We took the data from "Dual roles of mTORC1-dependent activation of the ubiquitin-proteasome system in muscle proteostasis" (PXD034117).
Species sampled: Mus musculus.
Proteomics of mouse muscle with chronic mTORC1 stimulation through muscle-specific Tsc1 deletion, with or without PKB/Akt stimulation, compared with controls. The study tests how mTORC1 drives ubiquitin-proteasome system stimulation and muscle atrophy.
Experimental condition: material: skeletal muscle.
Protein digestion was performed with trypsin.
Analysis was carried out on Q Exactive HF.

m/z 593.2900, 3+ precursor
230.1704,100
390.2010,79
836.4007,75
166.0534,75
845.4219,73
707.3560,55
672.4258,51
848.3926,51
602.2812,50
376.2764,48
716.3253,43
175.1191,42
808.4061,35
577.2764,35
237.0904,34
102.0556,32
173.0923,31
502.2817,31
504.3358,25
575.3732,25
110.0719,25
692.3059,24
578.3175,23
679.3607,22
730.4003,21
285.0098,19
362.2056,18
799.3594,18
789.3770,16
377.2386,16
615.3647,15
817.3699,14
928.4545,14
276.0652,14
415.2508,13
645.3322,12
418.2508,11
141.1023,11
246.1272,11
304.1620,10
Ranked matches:
* (tmt)-C(cam)PDNTLGVDC(cam)IER	confident, 99%
Elemental formula: C69[13C]4H121N20[15N]O26S2 | Monoisotopic mass: 1776.8338 Da | Explained intensity: 40% | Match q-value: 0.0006 | Organism: Mus musculus | Observed mass: 1776.848 Da | Order not shown by the fragments: P2-D3, G7-V8, C10-I11
Identified fragments:
102.0556  E immonium
175.1191  y1
230.1704  tag ion
304.1620  y2
362.2056  a1
390.2010  b1
577.2764  y4
602.2812  b3
692.3059  y5
716.3253  b4
789.3770  a5
799.3594  b5-H2O
817.3699  b5
848.3926  y7